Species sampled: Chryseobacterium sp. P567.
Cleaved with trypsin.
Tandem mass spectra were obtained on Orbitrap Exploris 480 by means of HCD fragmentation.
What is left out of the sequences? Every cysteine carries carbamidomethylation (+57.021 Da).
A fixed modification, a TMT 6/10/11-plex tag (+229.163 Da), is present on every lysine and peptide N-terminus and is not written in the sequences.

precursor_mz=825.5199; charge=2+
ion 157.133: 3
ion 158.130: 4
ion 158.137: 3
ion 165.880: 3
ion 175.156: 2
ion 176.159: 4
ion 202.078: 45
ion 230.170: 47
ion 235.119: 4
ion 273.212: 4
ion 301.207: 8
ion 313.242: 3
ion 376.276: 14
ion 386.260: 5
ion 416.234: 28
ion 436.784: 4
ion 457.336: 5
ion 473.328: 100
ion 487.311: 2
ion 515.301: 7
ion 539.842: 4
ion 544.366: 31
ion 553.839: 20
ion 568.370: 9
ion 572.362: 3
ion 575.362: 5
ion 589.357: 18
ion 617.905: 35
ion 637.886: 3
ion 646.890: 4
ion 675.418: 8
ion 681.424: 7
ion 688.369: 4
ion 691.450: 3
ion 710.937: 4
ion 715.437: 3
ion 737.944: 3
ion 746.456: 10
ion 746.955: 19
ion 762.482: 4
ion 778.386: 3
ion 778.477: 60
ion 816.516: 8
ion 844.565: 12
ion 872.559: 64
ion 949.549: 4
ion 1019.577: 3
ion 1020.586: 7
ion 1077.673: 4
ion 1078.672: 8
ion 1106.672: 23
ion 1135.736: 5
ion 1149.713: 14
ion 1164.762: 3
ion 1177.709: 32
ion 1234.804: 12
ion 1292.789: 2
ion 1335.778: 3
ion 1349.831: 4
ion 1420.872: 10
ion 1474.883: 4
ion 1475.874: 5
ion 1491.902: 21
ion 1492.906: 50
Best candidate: ADVKPHAPK
Chance of being right: 99%
Error: +1.2 ppm; Intensity explained: 71%; Backbone bonds with an ion: 8 of 8; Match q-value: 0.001; Measured neutral mass: 1649.025 Da
Annotated peaks: 473.328 -> y2, 872.559 -> b4, 778.477 -> y5, 230.170 -> tag ion, 617.905 -> y7(2+), 1177.709 -> b7, 544.366 -> y3, 416.234 -> b2, 1106.672 -> b6, 553.839 -> b6(2+), 589.357 -> b7(2+), 1149.713 -> a7, 376.276 -> y1, 844.565 -> a4, 1234.804 -> y7, 568.370 -> y6(2+), 1078.672 -> a6, 301.207 -> b1, 816.516 -> precursor-H2O(2+), 675.418 -> y8(2+), 681.424 -> y4, 515.301 -> b3, 457.336 -> internal-VK, 1135.736 -> y6, 436.784 -> b4(2+), 273.212 -> a1, 1349.831 -> y8, 235.119 -> internal-PH, 637.886 -> b8(2+), 691.450 -> internal-VKPH, 572.362 -> internal-DVK, 487.311 -> a3